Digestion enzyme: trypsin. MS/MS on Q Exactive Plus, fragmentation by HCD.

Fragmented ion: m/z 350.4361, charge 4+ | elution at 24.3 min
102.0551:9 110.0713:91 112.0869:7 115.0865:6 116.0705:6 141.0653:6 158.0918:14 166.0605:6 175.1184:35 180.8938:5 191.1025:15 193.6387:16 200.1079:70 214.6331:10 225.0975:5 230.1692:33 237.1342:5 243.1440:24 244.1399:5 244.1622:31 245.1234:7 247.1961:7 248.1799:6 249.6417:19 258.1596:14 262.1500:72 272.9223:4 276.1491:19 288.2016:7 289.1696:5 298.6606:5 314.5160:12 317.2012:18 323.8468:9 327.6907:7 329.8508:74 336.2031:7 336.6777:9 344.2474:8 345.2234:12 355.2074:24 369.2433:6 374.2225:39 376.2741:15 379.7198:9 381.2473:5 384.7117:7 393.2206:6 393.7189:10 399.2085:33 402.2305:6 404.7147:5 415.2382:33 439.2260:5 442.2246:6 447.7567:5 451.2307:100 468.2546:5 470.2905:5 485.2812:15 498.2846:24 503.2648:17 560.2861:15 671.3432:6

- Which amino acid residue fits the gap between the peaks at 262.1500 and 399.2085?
  Difference 137.0585, in line with histidine (H) (residue mass 137.0589).

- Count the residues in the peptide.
  It contains 10 residues.

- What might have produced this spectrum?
  #1 (tmt)-REPSSDVHSR - firm

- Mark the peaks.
  102.0551	imm E
110.0713	imm H
112.0869	imm R-NH3
158.0918	y_1-NH3
175.1184	y_1
191.1025	y_3-H2O^2
193.6387	b_1^2
200.1079	y_3^2
225.0975	internal HS
230.1692	cleaved tag
237.1342	internal VH
244.1399	y_2-H2O
245.1234	y_2-NH3
249.6417	y_4^2
258.1596	b_2^2
262.1500	y_2
384.7117	b_5-H2O^2
393.7189	b_5^2
399.2085	y_3
442.2246	b_6-H2O^2
451.2307	b_6^2
560.2861	b_8-H2O^2

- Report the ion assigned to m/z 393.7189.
  The m/z 393.7189 peak is b_5^2, meaning the first 5 residues (REPSS), charge 2+.

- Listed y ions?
  y1, y2, y3 and y4.

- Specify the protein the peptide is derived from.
  Nuclear cap-binding protein subunit 3 (Ncbp3, Q8BZR9), residues 508 to 517.